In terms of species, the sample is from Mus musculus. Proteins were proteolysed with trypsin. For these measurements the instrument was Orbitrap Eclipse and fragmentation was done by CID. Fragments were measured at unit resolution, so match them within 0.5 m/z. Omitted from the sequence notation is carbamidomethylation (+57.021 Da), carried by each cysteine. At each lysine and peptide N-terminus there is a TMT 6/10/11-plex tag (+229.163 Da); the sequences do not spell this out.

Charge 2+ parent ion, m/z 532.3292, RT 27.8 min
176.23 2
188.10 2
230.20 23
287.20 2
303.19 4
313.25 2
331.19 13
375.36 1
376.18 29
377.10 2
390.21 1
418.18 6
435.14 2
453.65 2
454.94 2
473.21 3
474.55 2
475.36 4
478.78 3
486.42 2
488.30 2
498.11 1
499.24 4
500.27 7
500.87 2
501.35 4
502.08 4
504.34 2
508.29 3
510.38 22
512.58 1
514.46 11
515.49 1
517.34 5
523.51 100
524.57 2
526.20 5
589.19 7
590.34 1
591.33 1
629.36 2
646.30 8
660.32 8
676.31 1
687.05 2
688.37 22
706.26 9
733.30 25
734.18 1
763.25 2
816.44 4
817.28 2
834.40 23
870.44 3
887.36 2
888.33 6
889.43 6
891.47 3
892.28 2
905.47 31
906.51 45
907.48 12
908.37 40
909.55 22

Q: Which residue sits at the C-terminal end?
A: K (lysine).

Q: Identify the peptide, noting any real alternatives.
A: AGGSSVK
ID confidence: 90%
Not ruled out: -

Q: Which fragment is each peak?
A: 376.18: y(1), 377.10: y(1) isotope, 475.36: y(2), 502.08: b(4), 523.51: precursor-H2O++, 589.19: b(5), 590.34: b(5) isotope, 660.32: a(6), 688.37: b(6), 706.26: y(5)

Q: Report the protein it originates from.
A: ubiquitinyl hydrolase 1 (Usp31, E9Q6Y8), residues 1248 to 1254.